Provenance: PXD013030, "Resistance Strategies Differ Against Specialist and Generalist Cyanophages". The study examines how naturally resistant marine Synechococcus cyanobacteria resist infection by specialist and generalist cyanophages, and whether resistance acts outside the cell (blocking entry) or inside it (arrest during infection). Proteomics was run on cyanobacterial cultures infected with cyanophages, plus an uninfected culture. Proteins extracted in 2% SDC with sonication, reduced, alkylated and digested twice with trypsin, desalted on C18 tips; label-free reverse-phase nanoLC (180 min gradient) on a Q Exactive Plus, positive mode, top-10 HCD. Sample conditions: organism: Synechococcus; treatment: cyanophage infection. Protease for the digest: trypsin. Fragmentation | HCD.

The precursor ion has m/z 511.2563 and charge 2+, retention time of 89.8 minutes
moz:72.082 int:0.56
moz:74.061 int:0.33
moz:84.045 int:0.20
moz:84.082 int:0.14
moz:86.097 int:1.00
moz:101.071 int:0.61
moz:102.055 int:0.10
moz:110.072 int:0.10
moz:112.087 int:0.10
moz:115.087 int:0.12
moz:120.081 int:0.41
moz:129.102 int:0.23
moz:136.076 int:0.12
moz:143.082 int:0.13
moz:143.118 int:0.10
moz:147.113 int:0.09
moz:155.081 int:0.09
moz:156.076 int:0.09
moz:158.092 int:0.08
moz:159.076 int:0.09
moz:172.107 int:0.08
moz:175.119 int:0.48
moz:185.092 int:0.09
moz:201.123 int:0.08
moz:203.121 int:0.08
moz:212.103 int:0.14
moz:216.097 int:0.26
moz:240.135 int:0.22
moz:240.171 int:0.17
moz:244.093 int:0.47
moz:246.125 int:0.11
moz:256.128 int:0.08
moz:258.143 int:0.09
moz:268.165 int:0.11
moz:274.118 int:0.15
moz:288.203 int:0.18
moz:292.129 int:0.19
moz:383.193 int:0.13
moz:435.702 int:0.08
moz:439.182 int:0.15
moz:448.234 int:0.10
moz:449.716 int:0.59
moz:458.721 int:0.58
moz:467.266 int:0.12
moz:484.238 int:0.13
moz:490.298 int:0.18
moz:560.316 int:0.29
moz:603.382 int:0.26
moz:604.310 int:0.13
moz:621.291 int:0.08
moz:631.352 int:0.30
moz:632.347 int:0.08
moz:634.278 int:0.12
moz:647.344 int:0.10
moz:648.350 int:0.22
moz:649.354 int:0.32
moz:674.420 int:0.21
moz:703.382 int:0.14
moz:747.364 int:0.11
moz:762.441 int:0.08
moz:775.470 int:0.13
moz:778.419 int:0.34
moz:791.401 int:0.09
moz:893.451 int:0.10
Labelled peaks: 74.06: immonium T; 86.10: immonium L/I; 101.07: a1; 112.09: immonium R-NH3; 120.08: immonium F; 158.09: y1-NH3; 175.12: y1; 216.10: a2; 244.09: b2; 288.20: y2; 560.32: y5; 631.35: y6; 778.42: y7; 893.45: y8
Sequence: [Carbamidomethyl]-ADFAGTNLR (80%)